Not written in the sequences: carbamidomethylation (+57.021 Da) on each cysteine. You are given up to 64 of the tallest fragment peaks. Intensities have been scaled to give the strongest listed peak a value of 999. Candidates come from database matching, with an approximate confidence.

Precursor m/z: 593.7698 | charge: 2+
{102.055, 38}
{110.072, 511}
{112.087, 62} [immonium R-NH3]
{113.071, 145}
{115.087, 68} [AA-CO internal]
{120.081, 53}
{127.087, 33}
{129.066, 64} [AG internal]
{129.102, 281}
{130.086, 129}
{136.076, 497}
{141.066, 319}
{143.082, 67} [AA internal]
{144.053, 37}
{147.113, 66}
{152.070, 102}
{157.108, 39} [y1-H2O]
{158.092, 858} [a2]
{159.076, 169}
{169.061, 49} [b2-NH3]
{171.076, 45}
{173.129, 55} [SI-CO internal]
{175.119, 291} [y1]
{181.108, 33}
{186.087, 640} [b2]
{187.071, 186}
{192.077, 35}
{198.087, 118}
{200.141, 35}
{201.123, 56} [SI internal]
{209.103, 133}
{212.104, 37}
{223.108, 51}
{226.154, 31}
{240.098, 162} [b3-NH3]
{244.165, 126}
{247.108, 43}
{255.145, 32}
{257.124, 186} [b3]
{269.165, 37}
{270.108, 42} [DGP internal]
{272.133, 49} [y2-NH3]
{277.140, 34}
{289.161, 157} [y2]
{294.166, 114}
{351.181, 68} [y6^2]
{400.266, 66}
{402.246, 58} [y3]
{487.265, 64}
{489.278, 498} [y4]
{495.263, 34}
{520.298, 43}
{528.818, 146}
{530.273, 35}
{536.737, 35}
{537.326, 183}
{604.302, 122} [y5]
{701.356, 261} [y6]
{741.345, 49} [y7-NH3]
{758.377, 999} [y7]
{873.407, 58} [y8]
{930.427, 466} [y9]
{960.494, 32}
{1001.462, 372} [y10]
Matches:
- NAAGDGPDSINR (90%)
Formula: C46H75N17O20
Monoisotopic mass: 1185.5374 Da
Mass error: -10.4 ppm
Bond coverage: 10 of 11
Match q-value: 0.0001
Source protein: Importin subunit alpha (NCU01249, Q1K6K3)
Residues the ladder does not order: N1-A2

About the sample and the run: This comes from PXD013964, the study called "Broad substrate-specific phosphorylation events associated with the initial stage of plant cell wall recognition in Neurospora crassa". The sample was sourced from Neurospora crassa. Recorded for this sample: strain: FGSC 2489; genotype: wild type; medium: Vogel's salts, pre-grown on 2% sucrose; treatment: glucomannodextrins; dose: 2 mM; time: 2 minute. The protease used was trypsin. The instrument was Q Exactive.